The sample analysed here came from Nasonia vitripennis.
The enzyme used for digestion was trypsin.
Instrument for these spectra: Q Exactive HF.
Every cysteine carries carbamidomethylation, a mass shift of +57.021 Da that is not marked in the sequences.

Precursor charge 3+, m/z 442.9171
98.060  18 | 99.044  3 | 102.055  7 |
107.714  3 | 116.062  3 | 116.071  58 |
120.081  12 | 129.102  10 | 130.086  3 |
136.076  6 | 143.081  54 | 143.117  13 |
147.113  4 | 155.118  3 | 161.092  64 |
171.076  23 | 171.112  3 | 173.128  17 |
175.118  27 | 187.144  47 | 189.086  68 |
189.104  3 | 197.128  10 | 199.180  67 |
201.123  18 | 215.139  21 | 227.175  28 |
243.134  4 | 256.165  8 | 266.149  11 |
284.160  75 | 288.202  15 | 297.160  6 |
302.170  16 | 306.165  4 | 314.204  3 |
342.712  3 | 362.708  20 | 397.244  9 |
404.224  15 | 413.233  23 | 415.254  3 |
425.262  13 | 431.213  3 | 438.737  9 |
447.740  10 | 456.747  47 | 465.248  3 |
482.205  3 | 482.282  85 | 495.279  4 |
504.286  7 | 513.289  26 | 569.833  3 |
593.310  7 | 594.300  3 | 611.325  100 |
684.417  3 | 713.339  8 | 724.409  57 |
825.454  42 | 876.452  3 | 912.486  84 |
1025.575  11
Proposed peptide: STILSTLEGHLR
Estimated confidence: 0.99
Next best: none
Calculated mass: 1325.7303 Da
Intensity explained: 81%
Bond coverage: 10 of 11
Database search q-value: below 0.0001
Protein's organism: Nasonia vitripennis
Precursor neutral mass: 1325.729 Da
Peak labels:
imm(E)	102.055
a2	161.092
b2-H2O	171.076
internal LS-CO	173.128
y1	175.118
internal TI-CO	187.144
b2	189.086
internal TI-H2O	197.128
internal IL-CO	199.180
internal LS	201.123
internal TI	215.139
internal IL	227.175
internal LE	243.134
b3-H2O	284.160
y2	288.202
y5-H2O++	297.160
b3	302.170
y5++	306.165
internal ILS	314.204
y6++	362.708
b4-H2O	397.244
y7-H2O++	404.224
y7++	413.233
b4	415.254
y3	425.262
internal STLE	431.213
y8-H2O++	447.740
y8++	456.747
y4	482.282
y9-H2O++	504.286
y9++	513.289
y10++	569.833
y5-H2O	593.310
y5-NH3	594.300
y5	611.325
y6	724.409
y7	825.454
y8	912.486
y9	1025.575